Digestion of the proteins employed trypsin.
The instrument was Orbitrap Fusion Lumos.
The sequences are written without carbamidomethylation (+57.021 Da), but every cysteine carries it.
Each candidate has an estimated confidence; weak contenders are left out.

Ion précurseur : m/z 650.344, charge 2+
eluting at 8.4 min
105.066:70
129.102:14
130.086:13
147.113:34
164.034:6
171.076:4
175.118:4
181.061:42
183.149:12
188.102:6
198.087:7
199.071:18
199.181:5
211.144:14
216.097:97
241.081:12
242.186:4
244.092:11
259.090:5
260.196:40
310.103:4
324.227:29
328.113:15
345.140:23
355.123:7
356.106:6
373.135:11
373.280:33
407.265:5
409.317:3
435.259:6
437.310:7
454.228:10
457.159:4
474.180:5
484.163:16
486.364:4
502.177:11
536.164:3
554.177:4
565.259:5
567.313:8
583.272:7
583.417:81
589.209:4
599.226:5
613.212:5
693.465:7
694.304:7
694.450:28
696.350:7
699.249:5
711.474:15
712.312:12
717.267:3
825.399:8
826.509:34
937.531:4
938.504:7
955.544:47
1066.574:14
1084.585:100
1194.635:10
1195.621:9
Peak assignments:
| m/z | ion |
|---|---|
| 147.113 | y1 +K |
| 260.196 | y2 +I |
| 373.280 | y3 +I |
| 486.364 | y4 +I |
| 583.417 | y5 +P |
| 711.474 | y6 +Q |
| 826.509 | y7 +D |
| 955.544 | y8 +E |
| 1084.585 | y9 +E |
| 216.097 | b2 +SQ |
| 345.140 | b3 +E |
| 474.180 | b4 +E |
| 589.209 | b5 +D |
| 717.267 | b6 +Q |
| 129.102 | y1-H2O |
| 130.086 | y1-NH3 |
| 242.186 | y2-H2O |
| 694.450 | y6-NH3 |
| 937.531 | y8-H2O |
| 1066.574 | y9-H2O |
| 1194.635 | y10-H2O |
| 1195.621 | y10-NH3 |
| 198.087 | b2-H2O |
| 199.071 | b2-NH3 |
| 328.113 | b3-NH3 |
| 457.159 | b4-NH3 |
| 188.102 | a2 |
| 183.149 | internal PI-CO |
| 211.144 | internal PI |
| 241.081 | internal EE-H2O |
| 244.092 | internal DQ |
| 259.090 | internal EE |
| 324.227 | internal PII |
| 355.123 | internal EDQ-H2O |
| 373.135 | internal EDQ |
| 437.310 | internal PIII |
| 454.228 | internal DQPI |
| 502.177 | internal QEED |
Likeliest peptide: SQEEDQPIIIK [very high]
Mods: none; Bonds covered: 9 of 10; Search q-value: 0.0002; Measured neutral mass: 1298.673 Da; Stretches of unproven order: S1-Q2